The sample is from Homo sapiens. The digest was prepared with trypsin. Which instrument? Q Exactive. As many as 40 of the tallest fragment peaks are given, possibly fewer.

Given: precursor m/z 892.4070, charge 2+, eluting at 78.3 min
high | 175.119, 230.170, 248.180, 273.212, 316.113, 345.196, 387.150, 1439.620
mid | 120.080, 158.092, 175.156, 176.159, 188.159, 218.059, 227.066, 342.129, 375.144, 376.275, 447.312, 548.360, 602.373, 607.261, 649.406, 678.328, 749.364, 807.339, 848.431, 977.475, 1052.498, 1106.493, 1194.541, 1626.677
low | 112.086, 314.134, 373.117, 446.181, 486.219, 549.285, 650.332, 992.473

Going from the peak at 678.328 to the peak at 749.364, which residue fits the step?
Subtraction gives 71.036, which matches the residue mass of alanine (A) (71.037).

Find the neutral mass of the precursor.
The neutral mass is 1782.799 Da, from (m/z − 1.00728) × 2.

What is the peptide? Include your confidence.
(tmt)-N(deam)GFEAVEAEGSAGC(cam)R [secure, 99%]

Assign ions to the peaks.
112.086 -> Imm-R-NH3, 120.080 -> Imm-F, 158.092 -> y1-NH3+, 175.119 -> y1+, 218.059 -> internal GC(cam), 230.170 -> intact tag, 345.196 -> b1+, 375.144 -> y3-NH3+, 387.150 -> internal EAEG, 446.181 -> y4-NH3+, 549.285 -> b3+, 607.261 -> y6+, 650.332 -> a4+, 678.328 -> b4+, 749.364 -> b5+, 807.339 -> y8+, 848.431 -> b6+, 977.475 -> b7+, 1106.493 -> y11+, 1439.620 -> y14+

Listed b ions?
b1, b3, b4, b5, b6 and b7.

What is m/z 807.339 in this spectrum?
It is y8+ at m/z 807.339: the last 8 residues (AEGSAGCR), charge 1+.